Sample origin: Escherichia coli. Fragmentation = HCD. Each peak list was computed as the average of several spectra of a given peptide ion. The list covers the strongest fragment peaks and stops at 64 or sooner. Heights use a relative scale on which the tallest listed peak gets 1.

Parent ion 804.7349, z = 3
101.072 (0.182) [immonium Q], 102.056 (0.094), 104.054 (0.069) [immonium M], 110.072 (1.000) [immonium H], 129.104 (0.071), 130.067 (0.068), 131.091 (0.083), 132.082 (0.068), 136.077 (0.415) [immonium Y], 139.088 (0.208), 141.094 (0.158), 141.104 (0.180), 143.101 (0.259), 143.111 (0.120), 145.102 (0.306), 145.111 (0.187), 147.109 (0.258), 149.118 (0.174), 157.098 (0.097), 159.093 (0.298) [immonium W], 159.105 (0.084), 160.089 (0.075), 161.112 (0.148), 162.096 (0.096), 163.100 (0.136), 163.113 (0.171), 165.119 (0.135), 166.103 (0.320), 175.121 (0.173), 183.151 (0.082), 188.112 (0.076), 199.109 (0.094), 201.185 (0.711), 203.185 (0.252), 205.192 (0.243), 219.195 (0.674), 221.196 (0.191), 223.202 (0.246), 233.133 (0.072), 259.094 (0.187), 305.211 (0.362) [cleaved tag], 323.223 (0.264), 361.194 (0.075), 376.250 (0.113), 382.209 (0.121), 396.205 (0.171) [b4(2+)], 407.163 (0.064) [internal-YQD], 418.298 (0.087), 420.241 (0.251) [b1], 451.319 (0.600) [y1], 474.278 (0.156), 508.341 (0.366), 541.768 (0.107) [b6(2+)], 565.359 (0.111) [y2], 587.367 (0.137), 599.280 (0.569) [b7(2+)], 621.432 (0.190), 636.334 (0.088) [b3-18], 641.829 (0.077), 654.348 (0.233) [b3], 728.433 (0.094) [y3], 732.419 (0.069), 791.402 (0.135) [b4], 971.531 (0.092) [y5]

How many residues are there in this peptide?
Its length is 14 residues.

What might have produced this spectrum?
[+304.2054]-DFSHYQDIMGWYNK[+304.2054]
P(correct): 0.99